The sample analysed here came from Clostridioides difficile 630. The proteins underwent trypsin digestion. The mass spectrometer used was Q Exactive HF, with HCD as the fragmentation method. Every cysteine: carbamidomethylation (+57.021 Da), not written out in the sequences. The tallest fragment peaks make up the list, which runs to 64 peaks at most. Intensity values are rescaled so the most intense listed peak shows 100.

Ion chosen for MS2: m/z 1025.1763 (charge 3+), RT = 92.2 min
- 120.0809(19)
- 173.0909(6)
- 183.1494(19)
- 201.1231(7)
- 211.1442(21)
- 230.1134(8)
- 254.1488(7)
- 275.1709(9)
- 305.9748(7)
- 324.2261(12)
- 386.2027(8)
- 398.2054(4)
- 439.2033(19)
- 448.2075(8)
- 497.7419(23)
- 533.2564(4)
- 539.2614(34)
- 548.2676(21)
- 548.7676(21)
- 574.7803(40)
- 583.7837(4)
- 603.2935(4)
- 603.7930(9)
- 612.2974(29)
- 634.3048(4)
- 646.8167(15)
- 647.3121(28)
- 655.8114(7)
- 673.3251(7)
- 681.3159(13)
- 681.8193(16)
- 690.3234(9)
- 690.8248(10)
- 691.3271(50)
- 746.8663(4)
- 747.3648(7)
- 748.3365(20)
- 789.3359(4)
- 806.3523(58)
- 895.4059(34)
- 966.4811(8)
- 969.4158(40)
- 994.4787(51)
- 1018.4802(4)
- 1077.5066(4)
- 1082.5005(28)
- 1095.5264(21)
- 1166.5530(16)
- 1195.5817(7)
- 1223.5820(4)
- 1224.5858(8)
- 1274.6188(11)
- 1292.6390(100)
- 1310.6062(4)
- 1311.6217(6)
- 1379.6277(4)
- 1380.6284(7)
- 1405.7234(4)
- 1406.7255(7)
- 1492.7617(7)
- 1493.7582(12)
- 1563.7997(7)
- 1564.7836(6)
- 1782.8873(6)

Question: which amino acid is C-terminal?
Lysine (K)

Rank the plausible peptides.
* RCASTATFVTAGSSLASLPILYN(+0.98)GTEEQK (99%)

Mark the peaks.
y2 = 275.1709, y4 = 533.2564, y5 = 634.3048, y6 = 691.3271, y7 = 806.3523, y8 = 969.4158, y9 = 1082.5005, y10 = 1195.5817, y11 = 1292.6390, y11++ = 646.8167, y12 = 1405.7234, y13 = 1492.7617, y14 = 1563.7997, b7 = 748.3365, b8 = 895.4059, b8++ = 448.2075, b9 = 994.4787, b9++ = 497.7419, b10 = 1095.5264, b10++ = 548.2676, b11 = 1166.5530, b11++ = 583.7837, b12 = 1223.5820, b12++ = 612.2974, b13 = 1310.6062, b13++ = 655.8114, y3-H2O = 386.2027, y11-H2O = 1274.6188, b8-H2O++ = 439.2033, b10-H2O = 1077.5066, b10-H2O++ = 539.2614, b11-H2O++ = 574.7803, b12-H2O++ = 603.2935, b14-H2O = 1379.6277, b14-NH3 = 1380.6284, b14-H2O++ = 690.3234, b15-NH3++ = 747.3648, a9 = 966.4811, int. TA = 173.0909, int. LP-CO = 183.1494, int. VT = 201.1231, int. LP = 211.1442, int. TAG = 230.1134, int. LPI = 324.2261, imm. F = 120.0809, b10++ 13C = 548.7676, b14-H2O++ 13C = 690.8248, y12 13C = 1406.7255, y13 13C = 1493.7582

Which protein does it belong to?
Acyl-CoA dehydrogenase, short-chain specific (acdB, Q188I5), residues 77 to 105.

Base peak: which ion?
m/z 1292.6390 = y11; the last 11 residues (PILYNGTEEQK), charge 1+.

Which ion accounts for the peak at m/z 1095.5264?
Ion: b10. m/z: 1095.5264. Corresponds to the first 10 residues (RCASTATFVT), charge 1+.

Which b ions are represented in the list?
b7, b8, b9, b10, b11, b12 and b13.